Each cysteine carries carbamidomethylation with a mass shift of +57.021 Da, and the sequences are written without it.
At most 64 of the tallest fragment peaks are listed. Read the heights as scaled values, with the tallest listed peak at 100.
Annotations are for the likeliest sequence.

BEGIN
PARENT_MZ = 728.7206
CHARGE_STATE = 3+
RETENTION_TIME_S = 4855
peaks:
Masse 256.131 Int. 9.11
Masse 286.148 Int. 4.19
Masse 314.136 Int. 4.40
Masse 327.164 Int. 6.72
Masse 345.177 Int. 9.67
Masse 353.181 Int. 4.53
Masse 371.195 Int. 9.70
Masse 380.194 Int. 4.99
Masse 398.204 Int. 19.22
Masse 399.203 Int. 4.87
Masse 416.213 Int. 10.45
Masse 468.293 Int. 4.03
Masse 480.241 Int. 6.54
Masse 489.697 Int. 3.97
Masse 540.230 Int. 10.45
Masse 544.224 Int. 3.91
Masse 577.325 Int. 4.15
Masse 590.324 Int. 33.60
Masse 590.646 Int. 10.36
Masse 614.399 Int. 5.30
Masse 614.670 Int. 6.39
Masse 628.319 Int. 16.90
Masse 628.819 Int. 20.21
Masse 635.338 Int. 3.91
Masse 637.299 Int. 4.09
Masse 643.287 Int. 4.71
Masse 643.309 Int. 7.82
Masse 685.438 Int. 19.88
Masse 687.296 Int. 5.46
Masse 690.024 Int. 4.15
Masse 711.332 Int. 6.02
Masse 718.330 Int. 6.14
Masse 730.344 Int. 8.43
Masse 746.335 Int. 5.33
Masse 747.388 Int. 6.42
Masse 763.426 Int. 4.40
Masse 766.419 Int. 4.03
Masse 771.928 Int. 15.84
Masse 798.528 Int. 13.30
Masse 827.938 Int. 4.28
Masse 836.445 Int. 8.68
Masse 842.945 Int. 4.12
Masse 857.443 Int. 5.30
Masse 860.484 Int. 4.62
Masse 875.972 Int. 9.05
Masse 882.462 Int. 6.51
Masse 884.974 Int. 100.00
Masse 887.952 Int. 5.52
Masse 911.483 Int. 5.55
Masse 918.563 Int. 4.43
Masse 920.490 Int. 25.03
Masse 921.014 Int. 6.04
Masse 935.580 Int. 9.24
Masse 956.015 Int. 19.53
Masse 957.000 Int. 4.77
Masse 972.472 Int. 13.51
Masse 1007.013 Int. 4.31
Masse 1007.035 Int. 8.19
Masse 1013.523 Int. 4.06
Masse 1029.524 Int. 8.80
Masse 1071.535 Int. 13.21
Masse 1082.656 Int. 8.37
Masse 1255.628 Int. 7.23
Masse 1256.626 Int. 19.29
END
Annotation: 614.399 y5, 685.438 y6 +A, 798.528 y7 +L, 935.580 y8 +H, 468.293 y8 2+, 1082.656 y9 +F, 771.928 y13 2+, 836.445 y14 2+ +E, 884.974 y15 2+ +P, 920.490 y16 2+ +A, 956.015 y17 2+ +A, 345.177 b4, 416.213 b5 +A, 918.563 y8-NH3, 827.938 y14-NH3 2+, 875.972 y15-H2O 2+, 911.483 y16-H2O 2+, 256.131 b3-H2O, 327.164 b4-H2O, 398.204 b5-H2O, 711.332 b8-H2O, 314.136 internal PES, 540.230 internal PESPE, 687.296 internal PESPEF
ID: TATAAPESPEFFHLANLIVR (high)
Modifications: none; Precursor error: +1.1 ppm; Bonds covered: 10 of 19; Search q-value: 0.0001; Precursor neutral mass: 2183.140 Da; Order not shown by the fragments: T1-T3, S8-F11, N16-R20

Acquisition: The sample was obtained from Adineta vaga. Experimental condition: material: whole animal soluble protein extract. For digestion, trypsin was used. Note that the instrument was timsTOF Pro.